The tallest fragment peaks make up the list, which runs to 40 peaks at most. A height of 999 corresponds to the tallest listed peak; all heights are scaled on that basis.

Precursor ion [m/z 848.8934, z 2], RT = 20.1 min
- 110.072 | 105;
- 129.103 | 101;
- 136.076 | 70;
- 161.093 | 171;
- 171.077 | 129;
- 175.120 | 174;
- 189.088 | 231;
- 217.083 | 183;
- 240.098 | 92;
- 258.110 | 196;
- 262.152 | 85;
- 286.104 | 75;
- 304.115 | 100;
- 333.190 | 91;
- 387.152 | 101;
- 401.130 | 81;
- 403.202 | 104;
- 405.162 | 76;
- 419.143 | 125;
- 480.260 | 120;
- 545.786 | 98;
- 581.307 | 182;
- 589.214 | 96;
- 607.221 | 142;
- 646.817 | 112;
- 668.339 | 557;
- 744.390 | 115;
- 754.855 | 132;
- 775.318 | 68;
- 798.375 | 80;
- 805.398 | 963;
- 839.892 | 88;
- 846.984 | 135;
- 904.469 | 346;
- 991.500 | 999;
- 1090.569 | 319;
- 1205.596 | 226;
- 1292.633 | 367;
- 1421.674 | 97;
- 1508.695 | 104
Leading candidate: TSSESDVSVHSTFASR (prob. 0.99)
PTMs: none | Calculated monoisotopic mass: 1695.7700 Da | Precursor error: +1.3 ppm | Intensity explained: 91% | Bonds covered: 15 of 15 | Precursor neutral mass: 1695.772 Da | Order not shown by the fragments: none
Marked peaks: 991.50: y9, 805.40: y7, 668.34: y6, 1292.63: y12, 904.47: y8, 1090.57: y10, 189.09: b2, 1205.60: y11, 258.11: b3-H2O, 217.08: int(SE), 581.31: y5, 175.12: y1, 161.09: a2, 607.22: b6, 754.86: y14++, 171.08: b2-H2O, 419.14: int(SESD), 480.26: y4, 646.82: y12++, 110.07: immonium H, 1508.70: y14, 387.15: b4-H2O, 304.12: int(SSE), 545.79: y10++, 1421.67: y13, 589.21: b6-H2O, 333.19: y3, 839.89: p-H2O++, 262.15: y2, 798.38: y15++, 405.16: b4, 286.10: int(SSE-H2O), 775.32: b8-H2O

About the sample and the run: For digestion, trypsin was used. The peptide ions were fragmented by HCD.